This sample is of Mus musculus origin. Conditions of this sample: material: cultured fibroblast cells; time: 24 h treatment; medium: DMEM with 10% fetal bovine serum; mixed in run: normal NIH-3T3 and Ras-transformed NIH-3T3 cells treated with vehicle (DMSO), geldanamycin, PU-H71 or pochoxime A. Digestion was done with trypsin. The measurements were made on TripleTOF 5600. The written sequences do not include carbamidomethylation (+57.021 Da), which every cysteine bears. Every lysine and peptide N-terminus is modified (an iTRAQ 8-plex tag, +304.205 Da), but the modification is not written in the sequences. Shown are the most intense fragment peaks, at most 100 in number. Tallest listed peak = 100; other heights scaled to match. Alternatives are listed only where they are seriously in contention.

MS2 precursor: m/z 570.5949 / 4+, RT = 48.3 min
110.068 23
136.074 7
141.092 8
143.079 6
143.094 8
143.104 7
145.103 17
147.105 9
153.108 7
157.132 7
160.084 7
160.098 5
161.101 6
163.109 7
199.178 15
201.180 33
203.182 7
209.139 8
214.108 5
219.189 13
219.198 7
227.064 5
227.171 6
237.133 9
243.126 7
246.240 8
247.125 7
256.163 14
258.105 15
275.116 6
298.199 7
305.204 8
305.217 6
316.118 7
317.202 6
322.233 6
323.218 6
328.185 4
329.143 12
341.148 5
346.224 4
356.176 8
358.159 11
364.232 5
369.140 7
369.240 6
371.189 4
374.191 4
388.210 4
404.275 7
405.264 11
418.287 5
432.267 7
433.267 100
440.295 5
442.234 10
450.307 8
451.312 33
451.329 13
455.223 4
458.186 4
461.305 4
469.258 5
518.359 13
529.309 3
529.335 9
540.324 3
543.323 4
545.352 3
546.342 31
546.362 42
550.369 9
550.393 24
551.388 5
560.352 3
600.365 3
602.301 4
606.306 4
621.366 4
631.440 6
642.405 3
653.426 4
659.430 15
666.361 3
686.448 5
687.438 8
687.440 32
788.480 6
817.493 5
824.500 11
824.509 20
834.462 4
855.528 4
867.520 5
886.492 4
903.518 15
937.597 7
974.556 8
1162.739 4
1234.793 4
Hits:
  QILEDAAALIIHHVK | 0.99
Mods: only the fixed ones
Precursor mass error: -5.2 ppm
Share of listed intensity explained: 37%
Bond coverage: 12 of 14
From protein: Paired amphipathic helix protein Sin3a (Sin3a, Q60520)
Position in protein: 786-800
Peak identities:
358.159 internal LED
388.210 internal IHH
433.267 b1
451.312 y1
518.359 a2
529.335 b2-NH3
546.362 b2
550.393 y2
631.440 a3
642.405 b3-NH3
653.426 y9^2
659.430 b3
687.440 y3
788.480 b4
824.500 y4
867.520 y13^2
886.492 b5-NH3
903.518 b5
937.597 y5
974.556 b6
1234.793 y8